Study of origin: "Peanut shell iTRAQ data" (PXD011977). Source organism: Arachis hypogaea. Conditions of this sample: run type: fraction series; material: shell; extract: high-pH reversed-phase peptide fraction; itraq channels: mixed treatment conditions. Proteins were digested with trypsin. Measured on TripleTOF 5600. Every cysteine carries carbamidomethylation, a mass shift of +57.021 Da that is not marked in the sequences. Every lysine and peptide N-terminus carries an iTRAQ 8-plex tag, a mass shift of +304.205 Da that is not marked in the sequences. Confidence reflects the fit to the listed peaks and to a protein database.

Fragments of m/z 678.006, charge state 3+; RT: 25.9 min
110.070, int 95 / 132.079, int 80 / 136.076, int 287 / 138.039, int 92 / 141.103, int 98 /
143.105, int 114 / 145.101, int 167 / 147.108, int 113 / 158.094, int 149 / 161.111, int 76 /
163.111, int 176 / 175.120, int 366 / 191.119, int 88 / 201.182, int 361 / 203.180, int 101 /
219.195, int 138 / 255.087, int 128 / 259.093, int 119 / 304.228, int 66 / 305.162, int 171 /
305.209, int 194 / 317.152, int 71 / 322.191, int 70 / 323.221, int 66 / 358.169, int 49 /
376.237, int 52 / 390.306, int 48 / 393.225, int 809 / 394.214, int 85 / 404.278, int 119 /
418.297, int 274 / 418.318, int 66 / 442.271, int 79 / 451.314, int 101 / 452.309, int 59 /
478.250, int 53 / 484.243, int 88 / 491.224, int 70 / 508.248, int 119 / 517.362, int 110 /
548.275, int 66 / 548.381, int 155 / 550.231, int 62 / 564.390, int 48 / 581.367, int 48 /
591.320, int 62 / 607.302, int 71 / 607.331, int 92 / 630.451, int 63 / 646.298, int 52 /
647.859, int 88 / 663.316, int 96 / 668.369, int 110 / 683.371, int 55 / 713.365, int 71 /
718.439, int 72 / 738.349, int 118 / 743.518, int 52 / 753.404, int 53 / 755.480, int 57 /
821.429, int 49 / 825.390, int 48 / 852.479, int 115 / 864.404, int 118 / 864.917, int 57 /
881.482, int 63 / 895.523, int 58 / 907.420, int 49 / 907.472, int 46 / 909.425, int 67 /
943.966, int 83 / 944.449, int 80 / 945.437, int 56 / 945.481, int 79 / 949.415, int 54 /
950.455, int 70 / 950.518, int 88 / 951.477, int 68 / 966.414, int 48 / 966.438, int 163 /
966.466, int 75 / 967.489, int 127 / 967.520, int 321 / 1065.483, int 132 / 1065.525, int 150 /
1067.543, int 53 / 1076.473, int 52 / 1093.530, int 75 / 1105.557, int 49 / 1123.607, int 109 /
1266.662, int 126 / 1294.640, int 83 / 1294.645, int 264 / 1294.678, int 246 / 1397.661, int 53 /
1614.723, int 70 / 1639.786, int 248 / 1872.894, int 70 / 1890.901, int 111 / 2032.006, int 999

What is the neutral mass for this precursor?
Neutral mass = 3 × (m/z − 1.00728) = 2030.996 Da.

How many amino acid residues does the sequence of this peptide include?
15 residues long.

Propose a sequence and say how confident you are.
  LYRDDVGGNMVDAFR 99%

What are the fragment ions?
393.225 = y3, 175.120 = y1, 967.520 = b5, 136.076 = immonium Y, 418.297 = b1, 1639.786 = b12, 1294.678 = b9, 305.162 = y2-NH3, 966.438 = y9, 1065.525 = y10, 158.094 = y1-NH3, 508.248 = y4, 738.349 = y6, 852.479 = b4, 1123.607 = b7, 607.331 = y5, 713.365 = b10^2, 1614.723 = y14, 322.191 = y2, 491.224 = y4-NH3, 909.425 = y8, 949.415 = y9-NH3, 390.306 = a1, 581.367 = b2

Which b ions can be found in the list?
b1, b2, b4, b5, b7, b9, b10 and b12.

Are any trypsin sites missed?
Number missed: 1, directly after R3.